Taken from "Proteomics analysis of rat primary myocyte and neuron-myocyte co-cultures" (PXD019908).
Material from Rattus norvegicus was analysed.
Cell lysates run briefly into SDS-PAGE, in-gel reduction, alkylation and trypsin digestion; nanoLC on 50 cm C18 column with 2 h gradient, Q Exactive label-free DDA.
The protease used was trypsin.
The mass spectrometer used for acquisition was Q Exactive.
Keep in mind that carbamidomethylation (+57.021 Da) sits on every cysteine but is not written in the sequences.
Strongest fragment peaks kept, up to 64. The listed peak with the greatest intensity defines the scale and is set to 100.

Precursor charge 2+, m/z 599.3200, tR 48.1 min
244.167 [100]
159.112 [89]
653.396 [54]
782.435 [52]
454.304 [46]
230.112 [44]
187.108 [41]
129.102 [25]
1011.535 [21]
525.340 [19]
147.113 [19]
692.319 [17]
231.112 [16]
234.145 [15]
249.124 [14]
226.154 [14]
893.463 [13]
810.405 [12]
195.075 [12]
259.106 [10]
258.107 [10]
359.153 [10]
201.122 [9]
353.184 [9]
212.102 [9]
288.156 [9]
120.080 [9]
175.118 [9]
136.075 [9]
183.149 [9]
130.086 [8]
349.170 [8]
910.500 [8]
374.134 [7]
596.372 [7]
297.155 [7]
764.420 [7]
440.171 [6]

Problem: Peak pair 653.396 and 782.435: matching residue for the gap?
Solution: With a residue mass of 129.043, glutamate (E) matches the gap of 129.039.

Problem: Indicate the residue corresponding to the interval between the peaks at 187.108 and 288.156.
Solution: Measured gap 101.048 versus residue mass 101.048: a match to threonine (T).

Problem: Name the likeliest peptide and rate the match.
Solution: SVTQEGAAPLPK
Probability correct: 0.99

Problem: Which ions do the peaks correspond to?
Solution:
147.113 → y1
244.167 → y2
454.304 → y4
525.340 → y5
596.372 → y6
653.396 → y7
782.435 → y8
910.500 → y9
1011.535 → y10
187.108 → b2
288.156 → b3
129.102 → y1-H2O
130.086 → y1-NH3
226.154 → y2-H2O
764.420 → y8-H2O
893.463 → y9-NH3
159.112 → a2
201.122 → int VT
212.102 → int TQ-H2O
230.112 → int TQ
258.107 → int QE
297.155 → int GAAP

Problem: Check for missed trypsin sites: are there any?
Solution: No, none.

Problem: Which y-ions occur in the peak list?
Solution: y1, y2, y4, y5, y6, y7, y8, y9 and y10.

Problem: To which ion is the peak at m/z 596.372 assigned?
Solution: m/z 596.372 corresponds to y6, i.e. the last 6 residues (AAPLPK), charge 1+.